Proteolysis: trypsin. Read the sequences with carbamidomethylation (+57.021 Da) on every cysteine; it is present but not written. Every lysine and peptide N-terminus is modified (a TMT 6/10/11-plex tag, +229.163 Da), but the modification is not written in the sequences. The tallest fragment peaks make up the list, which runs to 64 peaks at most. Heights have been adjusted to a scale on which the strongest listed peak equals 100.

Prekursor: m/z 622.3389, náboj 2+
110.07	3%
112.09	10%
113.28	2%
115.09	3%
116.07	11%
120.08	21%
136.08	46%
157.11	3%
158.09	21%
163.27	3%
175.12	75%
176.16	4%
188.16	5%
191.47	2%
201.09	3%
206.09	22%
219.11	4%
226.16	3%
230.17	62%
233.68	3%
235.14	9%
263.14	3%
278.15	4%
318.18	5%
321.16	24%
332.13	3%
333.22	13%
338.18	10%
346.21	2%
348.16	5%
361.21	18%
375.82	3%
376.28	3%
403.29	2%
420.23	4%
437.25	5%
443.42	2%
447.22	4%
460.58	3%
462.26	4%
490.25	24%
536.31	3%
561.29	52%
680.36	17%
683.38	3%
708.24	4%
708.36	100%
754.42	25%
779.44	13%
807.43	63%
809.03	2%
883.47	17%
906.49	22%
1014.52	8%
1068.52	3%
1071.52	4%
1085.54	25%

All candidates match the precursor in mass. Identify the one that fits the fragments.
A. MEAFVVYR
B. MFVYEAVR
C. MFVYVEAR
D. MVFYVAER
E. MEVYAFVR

A, sequence MEAFVVYR.

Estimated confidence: 99%
What each peak is:
- b4+, 708.36
- y1+, 175.12
- b5+, 807.43
- cleaved tag, 230.17
- b3+, 561.29
- Imm-Y, 136.08
- y6+, 754.42
- y2-NH3+, 321.16
- b2+, 490.25
- b6+, 906.49
- y1-NH3+, 158.09
- Imm-F, 120.08
- b1+, 361.21
- y7+, 883.47
- a4+, 680.36
- a1+, 333.22
- a5+, 779.44
- y2+, 338.18
- Imm-R-NH3, 112.09
- int. VY-CO, 235.14
- int. EAF, 348.16
- y3+, 437.25
- int. AFV, 318.18
- a2+, 462.26
- int. EAFV, 447.22
- int. AF, 219.11
- y3-NH3+, 420.23
- int. VY, 263.14
- y5+, 683.38
- y4+, 536.31
- int. EA, 201.09
- y1-H2O+, 157.11